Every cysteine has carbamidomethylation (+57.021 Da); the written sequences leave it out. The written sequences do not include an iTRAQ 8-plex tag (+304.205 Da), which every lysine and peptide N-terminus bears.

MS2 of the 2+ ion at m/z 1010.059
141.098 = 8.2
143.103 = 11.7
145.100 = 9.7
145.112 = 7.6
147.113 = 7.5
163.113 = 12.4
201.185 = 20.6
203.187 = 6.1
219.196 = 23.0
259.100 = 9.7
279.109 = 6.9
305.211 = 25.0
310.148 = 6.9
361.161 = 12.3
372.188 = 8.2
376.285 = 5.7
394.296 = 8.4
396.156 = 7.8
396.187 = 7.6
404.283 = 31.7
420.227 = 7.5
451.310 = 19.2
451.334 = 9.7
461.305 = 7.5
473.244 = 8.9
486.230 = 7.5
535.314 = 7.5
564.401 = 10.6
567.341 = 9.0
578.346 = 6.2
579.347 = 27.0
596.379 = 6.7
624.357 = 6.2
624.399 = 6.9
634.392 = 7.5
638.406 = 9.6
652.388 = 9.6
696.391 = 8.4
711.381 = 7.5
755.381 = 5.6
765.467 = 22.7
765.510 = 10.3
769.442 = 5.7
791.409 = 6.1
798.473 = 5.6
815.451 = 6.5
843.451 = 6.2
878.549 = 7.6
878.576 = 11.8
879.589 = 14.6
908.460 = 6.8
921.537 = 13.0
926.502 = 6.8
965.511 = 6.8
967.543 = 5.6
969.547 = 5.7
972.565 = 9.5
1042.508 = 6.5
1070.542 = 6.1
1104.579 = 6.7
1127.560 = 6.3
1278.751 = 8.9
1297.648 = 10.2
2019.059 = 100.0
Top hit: VYEFGFGLSYTK
P(correct): 0.90
Could also be: none found
PTMs: only the fixed ones | Elemental formula: C83[13C]14H143N19[15N]2O25 | Backbone bonds with an ion: 7 of 11 | Neutral mass: 2018.103 Da | Residues whose order the peaks leave open: G5-F6, L8-T11
Labelled peaks:
m/z 305.211: intact tag
m/z 376.285: a1
m/z 404.283: b1
m/z 451.310: y1
m/z 567.341: b2
m/z 696.391: b3
m/z 843.451: b4
m/z 972.565: y6
m/z 1104.579: b7

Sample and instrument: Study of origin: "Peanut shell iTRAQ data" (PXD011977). The analysed material came from Arachis hypogaea. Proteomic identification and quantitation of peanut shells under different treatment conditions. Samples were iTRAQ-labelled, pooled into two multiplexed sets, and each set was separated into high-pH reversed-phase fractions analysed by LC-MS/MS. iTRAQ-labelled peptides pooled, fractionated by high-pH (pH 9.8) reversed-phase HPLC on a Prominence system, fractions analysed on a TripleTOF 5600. Recorded for this sample: run type: fraction series; material: shell; extract: high-pH reversed-phase peptide fraction; itraq channels: mixed treatment conditions. Peptides were generated by digestion with trypsin. Instrument | TripleTOF 5600.